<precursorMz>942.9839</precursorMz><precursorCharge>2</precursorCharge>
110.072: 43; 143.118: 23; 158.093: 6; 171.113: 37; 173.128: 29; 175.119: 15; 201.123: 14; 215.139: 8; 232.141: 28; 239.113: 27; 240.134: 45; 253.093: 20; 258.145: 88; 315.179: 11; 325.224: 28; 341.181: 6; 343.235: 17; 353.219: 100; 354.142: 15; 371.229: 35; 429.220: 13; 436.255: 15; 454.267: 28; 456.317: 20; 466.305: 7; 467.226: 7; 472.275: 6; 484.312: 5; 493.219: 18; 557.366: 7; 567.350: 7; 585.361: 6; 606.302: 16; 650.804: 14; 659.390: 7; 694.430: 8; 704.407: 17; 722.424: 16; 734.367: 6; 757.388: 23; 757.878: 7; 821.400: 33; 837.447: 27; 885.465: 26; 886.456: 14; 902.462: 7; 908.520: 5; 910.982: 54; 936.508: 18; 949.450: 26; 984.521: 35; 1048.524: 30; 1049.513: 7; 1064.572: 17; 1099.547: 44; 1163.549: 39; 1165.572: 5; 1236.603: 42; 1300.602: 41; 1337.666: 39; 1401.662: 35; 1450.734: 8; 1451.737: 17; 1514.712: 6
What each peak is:
m/z 175.119: y1 +R
m/z 232.141: y2 +G
m/z 493.219: y4 +NM(+15.99)
m/z 606.302: y5 +L
m/z 734.367: y6 +Q
m/z 821.400: y7 +S
m/z 949.450: y8 +Q
m/z 1048.524: y9 +V
m/z 1163.549: y10 +D
m/z 1300.602: y11 +H
m/z 650.804: y11^2
m/z 1401.662: y12 +T
m/z 757.878: y13^2 +L
m/z 171.113: b2 +GL
m/z 258.145: b3 +S
m/z 371.229: b4 +I
m/z 484.312: b5 +L
m/z 585.361: b6 +T
m/z 722.424: b7 +H
m/z 837.447: b8 +D
m/z 936.508: b9 +V
m/z 1064.572: b10 +Q
m/z 158.093: y1-NH3
m/z 315.179: y3-CH4SO
m/z 429.220: y4-CH4SO
m/z 984.521: y9-CH4SO
m/z 1099.547: y10-CH4SO
m/z 1236.603: y11-CH4SO
m/z 1450.734: y13-CH4SO
m/z 240.134: b3-H2O
m/z 353.219: b4-H2O
m/z 466.305: b5-H2O
m/z 567.350: b6-H2O
m/z 704.407: b7-H2O
m/z 143.118: a2
m/z 343.235: a4
m/z 456.317: a5
m/z 557.366: a6
m/z 908.520: a9
m/z 910.982: precursor-CH4SO^2
m/z 173.128: int. LS-CO
m/z 201.123: int. LS
m/z 215.139: int. LT
m/z 239.113: int. TH
m/z 253.093: int. HD
m/z 354.142: int. THD
m/z 467.226: int. LTHD
m/z 110.072: H immonium
Rank 1: GLSILTHDVQSQLNM(+15.99)GR
ID confidence: very strong
Modifications: oxidation on M15 | Formula: C78H133N25O27S | Theoretical neutral mass: 1883.9523 Da | Precursor neutral mass: 1883.953 Da

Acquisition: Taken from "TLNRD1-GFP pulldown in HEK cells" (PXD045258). The biological material was derived from Homo sapiens. Enzyme: trypsin. Instrument: Orbitrap Fusion Lumos, HCD.